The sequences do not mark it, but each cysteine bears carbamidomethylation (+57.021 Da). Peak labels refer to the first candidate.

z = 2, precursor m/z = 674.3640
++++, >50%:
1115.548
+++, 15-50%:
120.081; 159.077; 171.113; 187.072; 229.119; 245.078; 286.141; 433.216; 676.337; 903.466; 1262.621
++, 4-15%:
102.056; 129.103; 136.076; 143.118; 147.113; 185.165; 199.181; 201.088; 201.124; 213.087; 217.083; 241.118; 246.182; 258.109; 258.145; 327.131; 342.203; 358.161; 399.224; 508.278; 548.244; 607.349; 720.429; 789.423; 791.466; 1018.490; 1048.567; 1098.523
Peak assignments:
* 102.06 = E immonium
* 120.08 = F immonium
* 129.10 = y1-H2O
* 143.12 = a2
* 147.11 = y1
* 171.11 = b2
* 246.18 = y2
* 258.11 = internal-AEG
* 508.28 = y4
* 607.35 = y5
* 720.43 = y6
* 791.47 = y7
* 1048.57 = y10
Peptide: VAEGAEALVFDVK - very strong
PTMs: none | Precursor mass error: +3.9 ppm | Intensity explained: 23% | Source protein: thymidine phosphorylase (HMPREF9195_00542, A0AA87TFQ6) | Order not shown by the fragments: V1-A2, G4-E6, F10-D11
Further peaks fit a co-eluting peptide: DAVILDEFPDNIKDNSGR/3 at m/z 673.33, with b2 187.07, b3 286.14, b4 399.22, y4 433.22, y5 548.24, y6 676.34, y7 789.42, y8 903.47, y9 1018.49, y10 1115.55, y11 1262.62

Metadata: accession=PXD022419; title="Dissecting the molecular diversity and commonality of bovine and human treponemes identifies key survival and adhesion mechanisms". Recorded for this sample: material: cell pellet. The digesting enzyme was trypsin. The instrument in this experiment was Q Exactive.